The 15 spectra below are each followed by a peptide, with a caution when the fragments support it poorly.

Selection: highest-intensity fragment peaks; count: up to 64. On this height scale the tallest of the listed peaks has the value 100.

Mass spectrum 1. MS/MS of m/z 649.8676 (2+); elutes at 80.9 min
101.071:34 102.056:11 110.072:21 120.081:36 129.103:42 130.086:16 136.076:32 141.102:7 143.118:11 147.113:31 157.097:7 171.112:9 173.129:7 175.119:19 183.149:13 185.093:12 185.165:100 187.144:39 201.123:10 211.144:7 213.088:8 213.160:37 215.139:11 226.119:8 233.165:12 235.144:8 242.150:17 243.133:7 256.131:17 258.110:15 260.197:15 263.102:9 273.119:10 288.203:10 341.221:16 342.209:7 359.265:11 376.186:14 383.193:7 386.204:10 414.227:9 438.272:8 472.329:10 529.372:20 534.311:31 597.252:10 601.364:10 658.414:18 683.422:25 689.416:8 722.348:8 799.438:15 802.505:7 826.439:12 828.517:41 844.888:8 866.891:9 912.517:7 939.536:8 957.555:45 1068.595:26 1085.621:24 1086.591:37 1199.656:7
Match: VLEENLEAIIR (confidence 99%)
Bonds covered: 7 of 10
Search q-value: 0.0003
Neutral mass: 1297.721 Da
Ion assignments:
102.056: imm. E
175.119: y1
185.165: a2
213.160: b2
288.203: y2
342.209: b3
472.329: y4
601.364: y5
939.536: y8-H2O
957.555: y8
1086.591: y9
1199.656: y10

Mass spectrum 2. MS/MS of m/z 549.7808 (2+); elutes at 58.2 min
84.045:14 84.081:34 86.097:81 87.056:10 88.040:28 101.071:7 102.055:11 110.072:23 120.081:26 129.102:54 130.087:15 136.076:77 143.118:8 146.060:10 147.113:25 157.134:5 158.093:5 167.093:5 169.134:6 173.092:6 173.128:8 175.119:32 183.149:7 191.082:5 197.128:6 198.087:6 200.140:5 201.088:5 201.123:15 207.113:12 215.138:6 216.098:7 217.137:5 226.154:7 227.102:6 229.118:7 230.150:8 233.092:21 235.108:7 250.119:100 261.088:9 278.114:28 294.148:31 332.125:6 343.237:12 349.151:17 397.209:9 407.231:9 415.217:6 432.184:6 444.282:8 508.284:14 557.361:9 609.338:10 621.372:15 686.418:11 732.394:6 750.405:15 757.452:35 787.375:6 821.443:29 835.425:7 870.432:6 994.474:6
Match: NYAELTIM(+15.99)K (confidence 99%)
Bonds covered: 7 of 8
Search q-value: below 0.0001
Neutral mass: 1097.547 Da
Ion assignments:
84.045: imm. E-H2O
84.081: imm. K-NH3
86.097: imm. L/I
87.056: a1
102.055: imm. E
129.102: y1-H2O
130.087: y1-NH3
136.076: imm. Y
147.113: y1
173.092: AE-CO internal
197.128: LT-H2O internal
201.088: AE internal
207.113: YA-CO internal
215.138: LT internal
230.150: y2-CH4SO
235.108: YA internal
250.119: a2
261.088: b2-NH3
278.114: b2
294.148: y2
332.125: b3-NH3
343.237: y3-CH4SO
349.151: b3
407.231: y3
415.217: AELT internal
444.282: y4-CH4SO
508.284: y4
621.372: y5
732.394: y6-H2O
750.405: y6
821.443: y7

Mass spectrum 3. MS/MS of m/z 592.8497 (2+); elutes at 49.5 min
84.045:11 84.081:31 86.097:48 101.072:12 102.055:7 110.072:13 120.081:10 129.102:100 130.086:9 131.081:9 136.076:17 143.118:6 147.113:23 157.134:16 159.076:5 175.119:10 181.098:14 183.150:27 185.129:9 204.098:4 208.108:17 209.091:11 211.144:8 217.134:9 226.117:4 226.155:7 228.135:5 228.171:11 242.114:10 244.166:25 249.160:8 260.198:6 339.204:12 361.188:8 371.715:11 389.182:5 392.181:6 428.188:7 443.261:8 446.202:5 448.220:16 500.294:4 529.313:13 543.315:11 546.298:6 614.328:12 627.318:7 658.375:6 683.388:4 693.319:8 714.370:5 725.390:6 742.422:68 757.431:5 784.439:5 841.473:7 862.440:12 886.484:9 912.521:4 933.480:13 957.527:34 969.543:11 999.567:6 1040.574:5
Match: VKAEVATELPK (confidence 99%)
Bonds covered: 6 of 10
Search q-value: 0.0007
Neutral mass: 1183.685 Da
Ion assignments:
84.045: imm. E-H2O
84.081: imm. K-NH3
86.097: imm. L/I
102.055: imm. E
129.102: y1-H2O
130.086: y1-NH3
147.113: y1
211.144: b2-NH3
226.155: y2-H2O
228.171: b2
244.166: y2
543.315: y10^2+
658.375: y6
886.484: y8
957.527: y9

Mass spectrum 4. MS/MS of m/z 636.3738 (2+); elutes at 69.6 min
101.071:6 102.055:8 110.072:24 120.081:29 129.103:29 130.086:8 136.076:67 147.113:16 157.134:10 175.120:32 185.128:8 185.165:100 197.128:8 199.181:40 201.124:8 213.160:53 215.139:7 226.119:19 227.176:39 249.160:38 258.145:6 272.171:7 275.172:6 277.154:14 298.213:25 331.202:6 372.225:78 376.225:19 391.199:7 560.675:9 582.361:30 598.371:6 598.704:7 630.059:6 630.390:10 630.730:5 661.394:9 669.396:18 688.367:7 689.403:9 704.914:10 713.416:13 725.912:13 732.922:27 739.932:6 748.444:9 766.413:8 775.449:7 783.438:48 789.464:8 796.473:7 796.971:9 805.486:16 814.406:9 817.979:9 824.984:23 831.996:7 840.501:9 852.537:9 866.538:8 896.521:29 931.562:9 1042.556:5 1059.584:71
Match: VIYINSPLPQK (confidence 99%)
Bonds covered: 8 of 10
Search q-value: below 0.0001
Neutral mass: 1270.733 Da
Ion assignments:
101.071: imm. Q
129.103: y1-H2O
130.086: y1-NH3
136.076: imm. Y
147.113: y1
185.165: a2
213.160: b2
226.119: PQ internal
249.160: IY-CO internal
258.145: y2-NH3
275.172: y2
277.154: IY internal
372.225: y3
376.225: b3
391.199: YIN internal
582.361: y5
669.396: y6
766.413: y7-NH3
783.438: y7
896.521: y8
1042.556: y9-NH3
1059.584: y9

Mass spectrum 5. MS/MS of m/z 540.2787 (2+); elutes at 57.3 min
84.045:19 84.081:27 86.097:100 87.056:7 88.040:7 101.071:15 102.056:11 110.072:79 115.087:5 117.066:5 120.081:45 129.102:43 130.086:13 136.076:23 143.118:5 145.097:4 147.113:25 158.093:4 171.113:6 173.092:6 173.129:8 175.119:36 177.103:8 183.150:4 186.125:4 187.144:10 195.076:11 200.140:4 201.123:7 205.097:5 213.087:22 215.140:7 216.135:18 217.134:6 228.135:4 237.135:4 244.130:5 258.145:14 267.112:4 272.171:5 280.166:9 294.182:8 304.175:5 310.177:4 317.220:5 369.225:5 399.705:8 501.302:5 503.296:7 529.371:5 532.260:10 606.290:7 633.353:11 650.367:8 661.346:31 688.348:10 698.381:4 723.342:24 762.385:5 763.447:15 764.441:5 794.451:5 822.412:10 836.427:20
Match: GFINM(+15.99)PSVAK (confidence 90%)
Bonds covered: 5 of 9
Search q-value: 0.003
Neutral mass: 1078.543 Da
Ion assignments:
84.081: imm. K-NH3
86.097: imm. L/I
87.056: imm. N
120.081: imm. F
129.102: y1-H2O
130.086: y1-NH3
147.113: y1
177.103: a2
200.140: y2-H2O
201.123: y2-NH3
205.097: b2
258.145: SVA internal
317.220: y3
501.302: y5
698.381: y7-CH4SO
762.385: y7

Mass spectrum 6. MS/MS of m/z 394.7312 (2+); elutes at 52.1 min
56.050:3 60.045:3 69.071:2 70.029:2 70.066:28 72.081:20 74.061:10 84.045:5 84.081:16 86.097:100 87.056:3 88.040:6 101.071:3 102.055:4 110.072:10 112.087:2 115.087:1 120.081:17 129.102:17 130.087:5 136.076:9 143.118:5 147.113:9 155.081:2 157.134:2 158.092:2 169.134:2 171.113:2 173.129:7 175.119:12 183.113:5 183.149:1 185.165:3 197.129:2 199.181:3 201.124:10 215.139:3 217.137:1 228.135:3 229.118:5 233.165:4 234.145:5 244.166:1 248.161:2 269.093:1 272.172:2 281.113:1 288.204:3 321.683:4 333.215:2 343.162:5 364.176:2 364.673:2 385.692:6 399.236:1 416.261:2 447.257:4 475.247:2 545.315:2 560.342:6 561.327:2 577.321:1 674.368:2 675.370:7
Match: LDINVSK (confidence 90%); alternatively IDISNVK (confidence 5%)
Bonds covered: 6 of 6
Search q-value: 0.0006
Neutral mass: 787.448 Da
Ion assignments, taking the likeliest candidate:
60.045: imm. S
72.081: imm. V
84.081: imm. K-NH3
86.097: imm. L/I
87.056: imm. N
88.040: imm. D
129.102: y1-H2O
130.087: y1-NH3
147.113: y1
201.124: a2
228.135: IN internal
229.118: b2
234.145: y2
333.215: y3
343.162: DIN internal
447.257: y4
560.342: y5
675.370: y6

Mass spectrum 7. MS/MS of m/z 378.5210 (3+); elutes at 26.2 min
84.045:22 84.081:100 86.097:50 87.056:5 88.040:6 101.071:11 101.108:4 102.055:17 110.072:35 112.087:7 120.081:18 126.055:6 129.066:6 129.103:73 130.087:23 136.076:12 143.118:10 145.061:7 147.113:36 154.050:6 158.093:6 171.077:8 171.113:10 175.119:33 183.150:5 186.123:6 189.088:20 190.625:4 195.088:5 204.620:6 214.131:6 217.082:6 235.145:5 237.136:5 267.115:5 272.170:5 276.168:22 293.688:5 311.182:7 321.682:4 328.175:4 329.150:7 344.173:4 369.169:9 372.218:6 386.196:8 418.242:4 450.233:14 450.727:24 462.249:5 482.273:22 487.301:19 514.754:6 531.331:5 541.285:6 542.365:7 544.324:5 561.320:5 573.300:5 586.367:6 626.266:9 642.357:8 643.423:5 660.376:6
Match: SEQEELRDK (confidence 99%)
Bonds covered: 4 of 8
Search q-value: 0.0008
Neutral mass: 1132.541 Da
Ion assignments:
84.045: imm. E-H2O
84.081: imm. K-NH3
86.097: imm. L/I
88.040: imm. D
101.071: imm. Q
101.108: imm. K
102.055: imm. E
112.087: imm. R-NH3
129.103: y1-H2O
130.087: y1-NH3
147.113: y1
189.088: a2
217.082: b2
321.682: y5-H2O^2+
418.242: y3
450.233: y7-H2O^2+
450.727: y7-NH3^2+
514.754: y8-H2O^2+
531.331: y4
642.357: y5-H2O

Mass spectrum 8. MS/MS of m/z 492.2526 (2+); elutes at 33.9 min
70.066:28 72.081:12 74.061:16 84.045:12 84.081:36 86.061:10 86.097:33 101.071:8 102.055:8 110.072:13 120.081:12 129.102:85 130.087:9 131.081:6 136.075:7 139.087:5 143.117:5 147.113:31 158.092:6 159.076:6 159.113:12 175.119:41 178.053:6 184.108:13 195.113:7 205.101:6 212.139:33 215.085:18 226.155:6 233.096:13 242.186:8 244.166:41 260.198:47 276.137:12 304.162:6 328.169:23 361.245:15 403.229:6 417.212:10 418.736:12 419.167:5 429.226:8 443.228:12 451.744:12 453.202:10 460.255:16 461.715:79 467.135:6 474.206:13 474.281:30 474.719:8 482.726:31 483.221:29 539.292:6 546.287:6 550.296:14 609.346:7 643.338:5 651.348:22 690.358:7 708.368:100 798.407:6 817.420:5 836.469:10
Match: M(+15.99)KGTFVER (confidence 99%)
Bonds covered: 7 of 7
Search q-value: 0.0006
Neutral mass: 982.491 Da
Ion assignments:
72.081: imm. V
74.061: imm. T
84.045: imm. E-H2O
84.081: imm. K-NH3
102.055: imm. E
120.081: imm. F
158.092: y1-NH3
175.119: y1
212.139: b2-CH4SO
276.137: b2
304.162: y2
403.229: y3
418.736: y7^2+
460.255: precursor-CH4SO^2+
550.296: y4
651.348: y5
690.358: y6-H2O
708.368: y6
836.469: y7

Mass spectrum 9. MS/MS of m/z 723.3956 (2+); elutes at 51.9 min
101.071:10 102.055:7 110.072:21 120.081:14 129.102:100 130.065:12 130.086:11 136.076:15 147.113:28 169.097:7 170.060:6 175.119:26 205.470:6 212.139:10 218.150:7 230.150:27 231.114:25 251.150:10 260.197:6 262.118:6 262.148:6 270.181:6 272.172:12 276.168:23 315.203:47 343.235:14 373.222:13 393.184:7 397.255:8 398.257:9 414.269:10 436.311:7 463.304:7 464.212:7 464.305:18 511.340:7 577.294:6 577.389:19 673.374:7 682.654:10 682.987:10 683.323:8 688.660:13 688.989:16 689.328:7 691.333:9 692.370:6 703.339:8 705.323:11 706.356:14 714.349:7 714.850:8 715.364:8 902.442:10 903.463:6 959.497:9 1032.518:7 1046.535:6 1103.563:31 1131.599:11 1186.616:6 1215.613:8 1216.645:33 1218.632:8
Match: TKLGSSSEIEVPAK (confidence 99%)
Bonds covered: 8 of 13
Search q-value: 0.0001
Neutral mass: 1444.777 Da
Ion assignments:
102.055: imm. E
129.102: y1-H2O
130.086: y1-NH3
147.113: y1
212.139: b2-H2O
218.150: y2
230.150: b2
315.203: y3
343.235: b3
414.269: y4
959.497: y9
1032.518: b10
1046.535: y10
1103.563: y11
1131.599: b11
1216.645: y12

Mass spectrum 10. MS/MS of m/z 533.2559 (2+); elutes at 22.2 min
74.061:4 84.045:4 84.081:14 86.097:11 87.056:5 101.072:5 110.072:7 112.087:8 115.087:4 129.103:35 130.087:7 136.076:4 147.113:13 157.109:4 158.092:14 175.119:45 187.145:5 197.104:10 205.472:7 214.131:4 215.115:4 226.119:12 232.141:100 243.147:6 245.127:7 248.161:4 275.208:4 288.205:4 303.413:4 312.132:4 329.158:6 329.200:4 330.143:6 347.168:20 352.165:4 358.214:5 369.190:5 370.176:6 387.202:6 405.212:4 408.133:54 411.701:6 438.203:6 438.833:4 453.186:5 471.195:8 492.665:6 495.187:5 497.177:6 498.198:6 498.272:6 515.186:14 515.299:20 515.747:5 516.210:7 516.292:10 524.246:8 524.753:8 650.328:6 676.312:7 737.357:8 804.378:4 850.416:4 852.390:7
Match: GRDSPYQSR (confidence 99%)
Bonds covered: 6 of 8
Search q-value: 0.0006
Neutral mass: 1064.497 Da
Ion assignments:
84.045: imm. Q-NH3
101.072: imm. Q
112.087: imm. R-NH3
136.076: imm. Y
157.109: y1-H2O
158.092: y1-NH3
175.119: y1
197.104: b2-NH3
214.131: b2
245.127: y2-NH3
312.132: b3-NH3
329.158: b3
330.143: b6-NH3^2+
524.246: precursor-H2O^2+
524.753: precursor-NH3^2+
650.328: y5
676.312: b6
737.357: y6
804.378: b7
852.390: y7

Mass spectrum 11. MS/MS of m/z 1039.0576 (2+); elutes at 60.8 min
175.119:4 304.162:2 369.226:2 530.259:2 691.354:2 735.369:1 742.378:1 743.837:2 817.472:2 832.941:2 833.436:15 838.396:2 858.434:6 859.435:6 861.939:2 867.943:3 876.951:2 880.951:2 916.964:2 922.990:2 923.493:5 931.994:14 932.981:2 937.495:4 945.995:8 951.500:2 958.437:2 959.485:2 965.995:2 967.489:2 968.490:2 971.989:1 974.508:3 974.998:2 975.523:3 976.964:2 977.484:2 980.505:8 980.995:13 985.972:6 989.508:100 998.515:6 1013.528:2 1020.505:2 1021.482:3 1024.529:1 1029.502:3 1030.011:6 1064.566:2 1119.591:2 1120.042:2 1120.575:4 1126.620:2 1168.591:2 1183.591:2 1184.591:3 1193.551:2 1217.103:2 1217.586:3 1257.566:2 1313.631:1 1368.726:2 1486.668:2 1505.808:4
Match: SAVADKHELLSLASSNHLGK (confidence 90%)
Bonds covered: 9 of 19
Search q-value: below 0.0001
Neutral mass: 2076.101 Da
Ion assignments:
691.354: b7-H2O
742.378: y7
838.396: b8
880.951: b17^2+
923.493: a9
937.495: b18^2+
951.500: b9
965.995: b19^2+
1013.528: y10
1064.566: b10
1126.620: y11
1368.726: y13
1505.808: y14

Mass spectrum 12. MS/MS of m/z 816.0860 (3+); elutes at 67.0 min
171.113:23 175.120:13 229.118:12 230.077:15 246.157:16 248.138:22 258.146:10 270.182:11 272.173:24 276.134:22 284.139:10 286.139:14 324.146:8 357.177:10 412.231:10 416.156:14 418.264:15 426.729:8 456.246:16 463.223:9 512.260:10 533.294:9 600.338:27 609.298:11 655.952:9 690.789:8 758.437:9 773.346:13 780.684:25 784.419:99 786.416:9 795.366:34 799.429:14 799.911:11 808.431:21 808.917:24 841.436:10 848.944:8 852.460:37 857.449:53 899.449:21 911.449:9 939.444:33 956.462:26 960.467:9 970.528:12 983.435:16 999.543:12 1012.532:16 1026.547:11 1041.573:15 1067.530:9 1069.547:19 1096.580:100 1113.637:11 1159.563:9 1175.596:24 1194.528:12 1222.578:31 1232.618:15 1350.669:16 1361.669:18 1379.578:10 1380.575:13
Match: KPSPSESPEPWKPFPAVSPEPR (confidence 90%)
Bonds covered: 9 of 21
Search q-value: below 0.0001
Neutral mass: 2445.236 Da
Ion assignments:
175.120: y1
258.146: AVS internal
272.173: y2
357.177: b7^2+
426.729: y8^2+
609.298: b6-NH3
852.460: y8
911.449: a9
939.444: b9
1067.530: y19^2+
1096.580: y10
1159.563: y21^2+
1222.578: b11
1350.669: b12

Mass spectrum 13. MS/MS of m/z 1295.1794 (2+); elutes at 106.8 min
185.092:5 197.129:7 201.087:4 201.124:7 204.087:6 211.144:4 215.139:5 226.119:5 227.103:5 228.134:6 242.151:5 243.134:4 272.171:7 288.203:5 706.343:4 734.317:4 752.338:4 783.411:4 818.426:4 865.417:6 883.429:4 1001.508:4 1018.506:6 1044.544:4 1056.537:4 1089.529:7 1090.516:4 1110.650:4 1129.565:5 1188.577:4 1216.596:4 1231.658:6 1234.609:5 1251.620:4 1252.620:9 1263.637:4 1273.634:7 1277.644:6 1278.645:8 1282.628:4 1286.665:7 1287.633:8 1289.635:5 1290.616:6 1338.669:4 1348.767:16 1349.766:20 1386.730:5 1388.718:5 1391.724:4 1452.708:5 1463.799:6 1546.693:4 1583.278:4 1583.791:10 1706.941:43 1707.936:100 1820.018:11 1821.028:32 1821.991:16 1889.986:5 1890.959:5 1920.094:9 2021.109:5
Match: YM(+15.99)TGTTVLPFNPAAFGEIVLYLR (confidence 60%)
Neutral mass: 2588.344 Da
Ion assignments:
288.203: y2
706.343: b7-CH4SO
752.338: b7-H2O
865.417: b8-H2O
883.429: b8
1286.665: precursor-NH3^2+
1348.767: y12
1349.766: y12 iso1
1706.941: y15
1820.018: y16

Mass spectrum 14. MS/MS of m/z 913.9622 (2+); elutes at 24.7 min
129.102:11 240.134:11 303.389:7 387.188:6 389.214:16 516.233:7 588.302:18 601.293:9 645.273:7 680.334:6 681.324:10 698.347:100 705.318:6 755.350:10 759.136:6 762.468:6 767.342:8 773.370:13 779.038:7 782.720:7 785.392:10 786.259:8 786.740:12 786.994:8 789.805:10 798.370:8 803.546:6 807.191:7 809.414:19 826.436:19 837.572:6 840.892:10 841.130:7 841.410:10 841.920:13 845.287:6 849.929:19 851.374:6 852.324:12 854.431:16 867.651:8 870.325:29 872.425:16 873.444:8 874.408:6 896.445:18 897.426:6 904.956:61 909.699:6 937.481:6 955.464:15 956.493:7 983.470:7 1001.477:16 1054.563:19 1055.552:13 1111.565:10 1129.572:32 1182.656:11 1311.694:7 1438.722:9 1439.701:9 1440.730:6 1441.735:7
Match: EKEEEKVEKPPDNQK (confidence 99%)
Bonds covered: 11 of 14
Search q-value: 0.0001
Neutral mass: 1825.910 Da
Ion assignments:
129.102: y1-H2O
240.134: b2-H2O
387.188: b3
389.214: y3
516.233: b4
601.293: y5
645.273: b5
680.334: y6-H2O
681.324: y6-NH3
698.347: y6
755.350: b6-H2O
773.370: b6
785.392: y13^2+
809.414: y7-NH3
826.436: y7
840.892: b14^2+
854.431: b7-H2O
872.425: b7
904.956: precursor-H2O^2+
937.481: y8-H2O
983.470: b8-H2O
1001.477: b8
1054.563: y9
1111.565: b9-H2O
1129.572: b9
1182.656: y10
1311.694: y11
1438.722: b12
1440.730: y12
1441.735: y12 iso1

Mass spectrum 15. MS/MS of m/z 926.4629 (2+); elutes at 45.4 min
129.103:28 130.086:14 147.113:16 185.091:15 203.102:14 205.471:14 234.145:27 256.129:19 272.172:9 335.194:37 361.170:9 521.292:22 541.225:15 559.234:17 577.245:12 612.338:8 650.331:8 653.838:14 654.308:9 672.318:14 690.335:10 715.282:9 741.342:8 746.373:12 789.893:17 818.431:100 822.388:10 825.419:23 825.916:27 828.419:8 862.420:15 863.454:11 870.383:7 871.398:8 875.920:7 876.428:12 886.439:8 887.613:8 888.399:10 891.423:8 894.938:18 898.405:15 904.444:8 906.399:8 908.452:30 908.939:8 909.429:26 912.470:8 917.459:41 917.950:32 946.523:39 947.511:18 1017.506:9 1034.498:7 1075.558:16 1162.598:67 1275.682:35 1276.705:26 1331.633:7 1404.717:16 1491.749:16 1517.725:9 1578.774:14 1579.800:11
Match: TTASSELSEKPAESVTSK (confidence 99%)
Bonds covered: 14 of 17
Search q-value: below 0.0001
Neutral mass: 1850.911 Da
Ion assignments:
129.103: y1-H2O
130.086: y1-NH3
147.113: y1
185.091: b2-H2O
203.102: b2
234.145: y2
256.129: b3-H2O
335.194: y3
361.170: b4
521.292: y5
559.234: b6-H2O
577.245: b6
650.331: y6
672.318: b7-H2O
690.335: b7
746.373: y14^2+
789.893: y15^2+
818.431: y8
825.419: y16^2+
825.916: y16^2+ iso1
888.399: b9-H2O
906.399: b9
917.459: precursor-H2O^2+
917.950: precursor-NH3^2+
946.523: y9
1034.498: b10
1075.558: y10
1162.598: y11
1275.682: y12
1331.633: b13
1404.717: y13
1491.749: y14
1517.725: b15
1578.774: y15

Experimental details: organism=Homo sapiens. Experimental condition: material: anti-Flag immunoprecipitate from whole-cell lysate; extract: Flag affinity pull-down, SDS-PAGE gel bands. The proteins were cleaved with trypsin. Spectra were recorded on Q Exactive HF using HCD fragmentation.